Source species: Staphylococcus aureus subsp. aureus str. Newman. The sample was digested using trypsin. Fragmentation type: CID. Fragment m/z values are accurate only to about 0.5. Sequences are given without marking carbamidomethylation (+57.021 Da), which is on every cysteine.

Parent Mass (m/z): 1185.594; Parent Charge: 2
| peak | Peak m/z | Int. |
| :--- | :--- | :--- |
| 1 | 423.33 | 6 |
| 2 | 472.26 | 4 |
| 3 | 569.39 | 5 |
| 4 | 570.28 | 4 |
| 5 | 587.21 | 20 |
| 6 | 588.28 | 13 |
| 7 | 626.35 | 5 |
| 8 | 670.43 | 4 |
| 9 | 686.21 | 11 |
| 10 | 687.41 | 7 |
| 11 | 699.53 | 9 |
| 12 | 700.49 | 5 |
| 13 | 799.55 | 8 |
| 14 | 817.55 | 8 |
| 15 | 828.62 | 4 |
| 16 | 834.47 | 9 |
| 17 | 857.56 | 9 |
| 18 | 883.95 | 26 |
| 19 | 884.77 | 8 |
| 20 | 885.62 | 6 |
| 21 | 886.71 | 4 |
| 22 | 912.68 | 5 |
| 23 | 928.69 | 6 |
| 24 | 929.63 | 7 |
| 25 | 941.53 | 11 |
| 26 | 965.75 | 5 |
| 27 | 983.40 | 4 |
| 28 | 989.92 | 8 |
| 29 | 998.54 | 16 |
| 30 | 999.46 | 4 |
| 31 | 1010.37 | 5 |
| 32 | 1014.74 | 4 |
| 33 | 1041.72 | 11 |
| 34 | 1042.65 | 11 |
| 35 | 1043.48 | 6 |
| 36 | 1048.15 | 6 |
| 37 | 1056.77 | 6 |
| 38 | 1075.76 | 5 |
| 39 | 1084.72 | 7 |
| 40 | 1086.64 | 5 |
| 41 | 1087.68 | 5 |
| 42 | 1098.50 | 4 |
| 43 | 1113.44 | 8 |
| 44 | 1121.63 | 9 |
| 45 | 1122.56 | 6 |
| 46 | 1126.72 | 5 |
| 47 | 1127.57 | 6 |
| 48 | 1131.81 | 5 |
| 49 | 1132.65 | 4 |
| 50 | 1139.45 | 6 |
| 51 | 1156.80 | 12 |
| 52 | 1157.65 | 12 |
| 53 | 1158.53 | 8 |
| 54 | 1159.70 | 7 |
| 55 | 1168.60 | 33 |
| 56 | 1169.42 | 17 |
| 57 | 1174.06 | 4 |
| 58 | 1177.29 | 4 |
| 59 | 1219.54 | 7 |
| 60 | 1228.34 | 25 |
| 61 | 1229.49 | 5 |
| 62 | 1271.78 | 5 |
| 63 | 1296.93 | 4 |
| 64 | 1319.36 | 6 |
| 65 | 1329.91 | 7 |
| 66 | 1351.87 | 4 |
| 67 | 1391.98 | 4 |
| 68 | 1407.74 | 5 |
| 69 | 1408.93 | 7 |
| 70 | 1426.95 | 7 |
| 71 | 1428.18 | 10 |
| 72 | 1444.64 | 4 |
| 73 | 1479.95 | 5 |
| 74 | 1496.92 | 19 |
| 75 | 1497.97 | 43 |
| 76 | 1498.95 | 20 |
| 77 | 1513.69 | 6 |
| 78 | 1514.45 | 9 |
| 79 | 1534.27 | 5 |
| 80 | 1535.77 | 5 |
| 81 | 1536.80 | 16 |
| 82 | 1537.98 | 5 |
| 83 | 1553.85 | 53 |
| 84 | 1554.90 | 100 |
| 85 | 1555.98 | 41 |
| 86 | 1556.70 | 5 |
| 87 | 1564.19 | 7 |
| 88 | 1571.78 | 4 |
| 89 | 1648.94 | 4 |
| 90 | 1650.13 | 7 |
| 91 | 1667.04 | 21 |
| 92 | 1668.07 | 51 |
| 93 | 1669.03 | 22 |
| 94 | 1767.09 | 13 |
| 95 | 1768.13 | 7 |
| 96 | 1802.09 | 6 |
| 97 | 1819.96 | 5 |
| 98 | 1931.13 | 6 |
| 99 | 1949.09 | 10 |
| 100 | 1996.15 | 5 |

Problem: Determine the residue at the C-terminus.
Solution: Lysine (K).

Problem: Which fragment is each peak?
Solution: {"y3": 423.33, "b4-H2O": 472.26, "y5": 699.53, "b7-H2O": 799.55, "b7": 817.55, "b8-NH3": 857.56, "y15++": 883.95, "y7": 928.69, "y8": 1041.72, "y9": 1156.80, "y10": 1271.78, "y12-NH3": 1479.95, "y12": 1496.92, "y13-NH3": 1536.80, "y13-NH3 13C": 1537.98, "y13": 1553.85, "y14-H2O": 1648.94, "y14": 1667.04, "b16-NH3": 1802.09, "b17-NH3": 1931.13}

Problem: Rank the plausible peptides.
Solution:
1) EFVNDVLGPQDDITKFEYLK (0.99)

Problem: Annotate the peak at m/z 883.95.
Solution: What appears at m/z 883.95 is y15++, namely the last 15 residues (VLGPQDDITKFEYLK), charge 2+.

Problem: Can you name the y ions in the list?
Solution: y3, y5, y7, y8, y9, y10, y12, y13, y14 and y15.

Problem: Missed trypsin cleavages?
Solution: After K15; 1 in total.